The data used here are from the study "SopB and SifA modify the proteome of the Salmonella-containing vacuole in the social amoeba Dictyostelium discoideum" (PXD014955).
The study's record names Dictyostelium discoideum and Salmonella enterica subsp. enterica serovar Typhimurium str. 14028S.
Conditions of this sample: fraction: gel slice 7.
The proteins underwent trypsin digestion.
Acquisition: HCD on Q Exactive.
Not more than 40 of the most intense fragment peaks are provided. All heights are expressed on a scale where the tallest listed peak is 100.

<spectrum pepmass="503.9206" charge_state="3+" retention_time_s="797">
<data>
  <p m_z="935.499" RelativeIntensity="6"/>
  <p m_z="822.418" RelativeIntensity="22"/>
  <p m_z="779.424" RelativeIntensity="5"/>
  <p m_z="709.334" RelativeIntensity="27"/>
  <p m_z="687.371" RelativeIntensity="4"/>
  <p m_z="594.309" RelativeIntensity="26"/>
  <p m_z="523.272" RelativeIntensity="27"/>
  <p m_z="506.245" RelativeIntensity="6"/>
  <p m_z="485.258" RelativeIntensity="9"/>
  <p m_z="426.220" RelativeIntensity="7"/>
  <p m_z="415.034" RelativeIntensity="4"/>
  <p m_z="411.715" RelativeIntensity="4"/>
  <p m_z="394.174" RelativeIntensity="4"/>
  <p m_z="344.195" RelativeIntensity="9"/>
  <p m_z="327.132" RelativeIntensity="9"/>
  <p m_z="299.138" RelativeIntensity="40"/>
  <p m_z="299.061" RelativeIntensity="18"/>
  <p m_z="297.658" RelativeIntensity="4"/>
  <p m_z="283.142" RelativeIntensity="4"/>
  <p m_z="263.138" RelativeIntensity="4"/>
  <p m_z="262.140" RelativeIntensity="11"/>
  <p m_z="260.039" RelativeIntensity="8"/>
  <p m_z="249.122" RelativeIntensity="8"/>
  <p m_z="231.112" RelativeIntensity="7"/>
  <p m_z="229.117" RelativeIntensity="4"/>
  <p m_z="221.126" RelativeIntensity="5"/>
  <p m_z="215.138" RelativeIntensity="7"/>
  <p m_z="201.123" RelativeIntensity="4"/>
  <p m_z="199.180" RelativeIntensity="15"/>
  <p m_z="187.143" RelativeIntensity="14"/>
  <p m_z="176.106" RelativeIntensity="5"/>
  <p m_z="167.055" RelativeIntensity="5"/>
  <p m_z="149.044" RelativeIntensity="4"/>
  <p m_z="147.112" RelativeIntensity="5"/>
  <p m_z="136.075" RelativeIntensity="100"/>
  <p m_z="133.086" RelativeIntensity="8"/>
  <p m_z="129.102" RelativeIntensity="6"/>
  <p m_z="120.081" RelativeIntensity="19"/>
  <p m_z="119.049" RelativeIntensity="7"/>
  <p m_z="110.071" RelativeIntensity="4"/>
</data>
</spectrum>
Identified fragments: imm. H (110.071), imm. F (120.081), imm. Y (136.075), internal TI-CO (187.143), internal ID-CO (201.123), internal TI (215.138), internal FT-CO (221.126), internal ID (229.117), internal FT-H2O (231.112), internal FT (249.122), y4^2 (262.140), y5^2 (297.658), a2 (299.138), b2 (327.132), y7^2 (411.715), y3 (426.220), y4-NH3 (506.245), y4 (523.272), y5 (594.309), y6 (709.334), y7 (822.418), y8 (935.499)
Suggested sequence: YYFTIIDAPGH(+57.02)R
P(correct): 70%
Lower-ranked matches: something unlisted, 30%
Observed mass: 1508.740 Da